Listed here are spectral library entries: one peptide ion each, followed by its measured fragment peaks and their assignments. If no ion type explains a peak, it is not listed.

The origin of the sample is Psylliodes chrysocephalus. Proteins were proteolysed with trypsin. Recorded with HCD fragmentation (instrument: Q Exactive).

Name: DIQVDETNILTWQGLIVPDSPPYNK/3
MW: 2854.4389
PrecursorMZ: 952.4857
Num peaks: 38
201.123 25 a2
229.118 15 b2
261.156 4 y2
284.196 6 int. GLI
299.172 12 int. QGL
341.220 7 int. IQV
343.159 4 int. QVD
357.177 39 b3
372.166 5 int. WQG
383.263 4 int. GLIV
416.191 4 int. TWQ
456.244 13 b4
459.220 15 y8++
473.212 6 int. TWQG
508.754 4 y9++
521.273 7 y4
571.271 5 b5
601.299 6 y5-NH3
618.325 38 y5
700.306 5 b6
705.357 33 y6
783.342 6 b7-H2O
801.359 6 b7
820.372 5 y7
899.413 4 y8-H2O
900.415 5 y8-NH3
914.479 5 y16++
917.437 100 y8
1016.504 40 y9
1028.491 19 b9
1129.589 24 y10
1141.562 8 b10
1224.615 5 b11-H2O
1242.654 7 y11
1299.695 22 y12
1410.703 5 b12-H2O
1428.721 4 b12
1613.800 5 b14
Posterior probability: 0.99

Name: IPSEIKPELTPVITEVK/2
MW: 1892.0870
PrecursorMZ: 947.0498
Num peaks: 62
147.113 7 y1
183.149 6 a2
185.093 3 int. PS
197.128 4 int. PV
211.144 6 b2
228.171 2 y2-H2O
231.097 2 int. TE
242.186 5 int. IK
246.181 15 y2
280.166 2 b3-H2O
296.123 4 int. PSE-H2O
298.177 2 b3
310.212 2 int. PVI
314.134 14 int. PSE
330.167 3 int. SEI
357.213 4 y3-H2O
375.224 4 y3
399.226 8 a4
409.209 8 b4-H2O
427.218 60 b4
441.236 3 int. PELT
476.272 15 y4
512.307 22 a5
522.292 5 b5-H2O
540.303 44 b5
555.314 9 int. PSEIK
589.361 6 y5
603.342 3 b11++
613.360 3 y11++
639.376 4 int. PVITEV
652.876 11 b12++
668.397 39 b6
677.404 12 y12++
709.416 5 b13++
733.943 4 y13++
750.936 9 b14-H2O++
759.949 4 b14++
765.451 3 b7
785.478 16 y7
798.471 3 y14++
815.459 5 b15-H2O++
824.464 5 b15++
841.985 6 y15++
873.997 2 b16++
886.520 6 y8
890.508 27 y16++
894.487 4 b8
938.054 12 parent-H2O++
999.609 4 y9
1007.570 4 b9
1090.603 2 b10-H2O
1108.627 11 b10
1128.640 3 y10
1207.702 4 y11-H2O
1225.703 100 y11
1304.752 6 b12
1353.801 23 y12
1417.830 5 b13
1466.874 5 y13
1518.878 2 b14
1647.917 5 b15
1746.974 2 b16
Posterior probability: 0.99

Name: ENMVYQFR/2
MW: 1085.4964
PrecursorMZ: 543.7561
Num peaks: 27
84.045 13 E-H2O immonium
101.071 5 Q immonium
102.055 10 a1
104.053 20 M immonium
120.081 10 F immonium
136.076 9 Y immonium
175.119 19 y1
203.121 7 int. MV-CO
216.098 4 a2
226.082 21 b2-H2O
227.065 4 b2-NH3
231.117 1 int. MV
244.093 36 b2
246.088 2 int. NM
292.128 2 int. YQ
305.160 6 y2-NH3
322.187 13 y2
357.122 26 b3-H2O
358.105 6 b3-NH3
375.133 11 b3
433.217 3 y3-NH3
450.246 23 y3
456.190 3 b4-H2O
596.282 4 y4-NH3
613.309 100 y4
712.377 39 y5
843.417 20 y6
Posterior probability: 0.99

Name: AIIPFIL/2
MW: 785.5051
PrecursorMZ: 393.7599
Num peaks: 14
70.066 4 P immonium
86.097 100 L/I immonium
120.081 7 F immonium
132.102 45 y1
157.134 15 a2
185.128 16 b2
211.144 2 int. IP
217.133 22 int. PF-CO
245.128 30 int. PF
245.186 4 y2
298.211 8 b3
471.294 1 y4-H2O
489.304 2 y4
542.334 2 b5
Posterior probability: 0.90

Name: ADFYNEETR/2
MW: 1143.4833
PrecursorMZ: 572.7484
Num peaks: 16
84.045 2 E-H2O immonium
102.055 2 E immonium
120.081 100 F immonium
136.076 24 Y immonium
159.076 25 a2
175.119 19 y1
187.071 35 b2
276.166 14 y2
334.140 17 b3
405.209 12 y3
479.719 4 y7++
534.251 15 y4
630.286 2 y5-H2O
648.294 63 y5
794.338 2 y6-NH3
811.358 47 y6
Posterior probability: 0.99

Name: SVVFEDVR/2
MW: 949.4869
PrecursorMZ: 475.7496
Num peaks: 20
72.081 28 V immonium
84.045 1 E-H2O immonium
88.040 1 D immonium
120.081 12 F immonium
158.093 1 y1-NH3
159.113 100 a2
175.119 14 y1
187.108 60 b2
219.149 12 int. VF-CO
247.144 3 int. VF
257.162 2 y2-NH3
274.187 45 y2
286.177 7 b3
333.165 1 y5++
344.146 1 int. EDV
382.702 1 y6++
389.214 6 y3
518.256 15 y4
665.325 34 y5
764.393 33 y6
Posterior probability: 0.99